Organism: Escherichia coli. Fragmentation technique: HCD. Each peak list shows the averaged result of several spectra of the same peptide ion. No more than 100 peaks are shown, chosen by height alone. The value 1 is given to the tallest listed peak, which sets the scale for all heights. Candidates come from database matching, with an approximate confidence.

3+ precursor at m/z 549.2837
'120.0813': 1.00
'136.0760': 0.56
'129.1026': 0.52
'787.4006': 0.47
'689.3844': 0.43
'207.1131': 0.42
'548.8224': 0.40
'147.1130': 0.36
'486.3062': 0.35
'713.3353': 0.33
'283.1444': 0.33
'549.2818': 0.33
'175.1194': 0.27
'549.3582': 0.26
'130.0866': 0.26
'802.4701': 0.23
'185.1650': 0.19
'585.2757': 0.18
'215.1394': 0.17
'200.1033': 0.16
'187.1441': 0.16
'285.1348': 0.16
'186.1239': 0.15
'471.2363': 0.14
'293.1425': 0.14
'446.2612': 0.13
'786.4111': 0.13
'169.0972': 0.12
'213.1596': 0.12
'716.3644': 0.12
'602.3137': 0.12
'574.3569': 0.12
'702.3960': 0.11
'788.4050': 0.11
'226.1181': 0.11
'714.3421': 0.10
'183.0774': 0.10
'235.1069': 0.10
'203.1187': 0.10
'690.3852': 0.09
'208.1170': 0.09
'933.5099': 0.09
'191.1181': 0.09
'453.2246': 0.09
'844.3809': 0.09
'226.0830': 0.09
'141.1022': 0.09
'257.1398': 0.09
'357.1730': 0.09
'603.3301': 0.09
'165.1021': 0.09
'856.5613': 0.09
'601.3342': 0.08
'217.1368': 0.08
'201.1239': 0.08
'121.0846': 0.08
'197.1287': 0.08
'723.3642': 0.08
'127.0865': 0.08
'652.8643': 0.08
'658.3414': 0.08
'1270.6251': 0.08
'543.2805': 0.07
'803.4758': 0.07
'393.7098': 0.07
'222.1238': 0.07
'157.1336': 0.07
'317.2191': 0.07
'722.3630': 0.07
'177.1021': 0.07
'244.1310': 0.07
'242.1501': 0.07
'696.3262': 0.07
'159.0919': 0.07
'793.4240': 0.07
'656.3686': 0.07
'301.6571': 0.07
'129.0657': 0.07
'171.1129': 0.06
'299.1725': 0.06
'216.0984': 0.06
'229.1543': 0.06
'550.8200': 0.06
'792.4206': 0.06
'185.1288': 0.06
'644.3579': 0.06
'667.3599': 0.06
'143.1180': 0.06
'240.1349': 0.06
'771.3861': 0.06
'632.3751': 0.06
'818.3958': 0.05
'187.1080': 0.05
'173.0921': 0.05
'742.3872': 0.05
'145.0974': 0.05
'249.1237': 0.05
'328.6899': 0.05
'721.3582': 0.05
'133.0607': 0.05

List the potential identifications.
HFSVNQMIN(+0.98)KEAVK
Confidence: near certain, 99%

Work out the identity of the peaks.
m/z 120.0813: Imm-F
m/z 121.0846: Imm-F isotope
m/z 129.1026: y1-H2O
m/z 130.0866: y1-NH3
m/z 147.1130: y1
m/z 229.1543: y2-NH3
m/z 257.1398: a2
m/z 285.1348: b2
m/z 293.1425: b5^2+
m/z 317.2191: y3
m/z 357.1730: b6^2+
m/z 446.2612: y4
m/z 453.2246: b4-H2O
m/z 471.2363: b4
m/z 543.2805: prec-H2O^3+
m/z 549.2818: prec^3+
m/z 574.3569: y5
m/z 585.2757: b5
m/z 689.3844: y6
m/z 690.3852: y6 isotope
m/z 713.3353: b6
m/z 714.3421: b6 isotope
m/z 802.4701: y7
m/z 803.4758: y7 isotope
m/z 844.3809: b7
m/z 933.5099: y8

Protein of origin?
Tyrosine--tRNA ligase (tyrS, P0AGJ9), residues 145 to 158.

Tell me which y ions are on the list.
y1, y3, y4, y5, y6, y7 and y8.